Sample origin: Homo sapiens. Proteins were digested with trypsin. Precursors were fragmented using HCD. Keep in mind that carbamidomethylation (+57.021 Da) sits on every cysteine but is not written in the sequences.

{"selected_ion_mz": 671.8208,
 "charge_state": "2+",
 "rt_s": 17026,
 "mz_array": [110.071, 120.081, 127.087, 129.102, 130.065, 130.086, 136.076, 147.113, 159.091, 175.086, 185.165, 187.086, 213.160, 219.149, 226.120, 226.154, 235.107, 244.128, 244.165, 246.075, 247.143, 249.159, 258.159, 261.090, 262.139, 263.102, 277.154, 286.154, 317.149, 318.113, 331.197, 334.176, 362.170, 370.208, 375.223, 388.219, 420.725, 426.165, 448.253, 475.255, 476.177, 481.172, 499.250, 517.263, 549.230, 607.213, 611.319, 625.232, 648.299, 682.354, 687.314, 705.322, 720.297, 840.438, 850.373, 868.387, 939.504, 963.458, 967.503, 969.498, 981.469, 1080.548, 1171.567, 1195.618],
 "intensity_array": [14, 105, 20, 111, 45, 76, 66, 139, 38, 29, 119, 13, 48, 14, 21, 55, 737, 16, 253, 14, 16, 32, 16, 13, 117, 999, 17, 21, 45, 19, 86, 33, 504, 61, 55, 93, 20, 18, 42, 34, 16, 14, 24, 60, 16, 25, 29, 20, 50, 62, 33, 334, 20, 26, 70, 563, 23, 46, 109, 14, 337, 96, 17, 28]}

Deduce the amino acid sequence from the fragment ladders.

Taking the precursor at m/z 671.8208 with its charge of 2+, we get a neutral mass of 1341.627 Da.

Here is the y series, read from the C-terminus and starting from water plus a proton (19.018):
y1 147.113: +128.095 = K
y2 244.165: +97.052 = P
y3 331.197: +87.032 = S
y4 388.219: +57.022 = G
y5 517.263: +129.044 = E
y6 648.299: +131.036 = M
y7 705.322: +57.023 = G
y8 868.387: +163.065 = Y
y9 981.469: +113.082 = L/I
Last y -> MH+ (whole peptide): 361.17 = an unassigned stretch

b series | from N-terminus | start H+ (1.007):
b2 263.102: +262.095 = a gap that fits D + F, or M + M (order open)
b3 362.170: +99.068 = V
b4 475.255: +113.085 = L/I

Combined: [262.095 Da]VLYGMEGSPK. These steps give only the mass of each gap. Each L may be isoleucine.

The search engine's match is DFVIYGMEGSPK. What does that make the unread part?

262.095: DF, 262.095 by calculation
Total: 1341.627 Da calculated, 1341.627 Da from the precursor.

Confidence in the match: 0.99
Labelled peaks:
120.081: imm(F)
129.102: y(1)-H2O
130.086: y(1)-NH3
136.076: imm(Y)
147.113: y(1)
185.165: VI-CO internal
213.160: VI internal
219.149: FV-CO internal
226.154: y(2)-H2O
235.107: a(2)
244.165: y(2)
247.143: FV internal
249.159: IY-CO internal
261.090: ME internal
263.102: b(2)
277.154: IY internal
318.113: GME internal
331.197: y(3)
334.176: a(3)
362.170: b(3)
370.208: y(4)-H2O
388.219: y(4)
475.255: b(4)
481.172: YGME internal
499.250: y(5)-H2O
517.263: y(5)
648.299: y(6)
687.314: y(7)-H2O
705.322: y(7)
850.373: y(8)-H2O
868.387: y(8)
963.458: y(9)-H2O
981.469: y(9)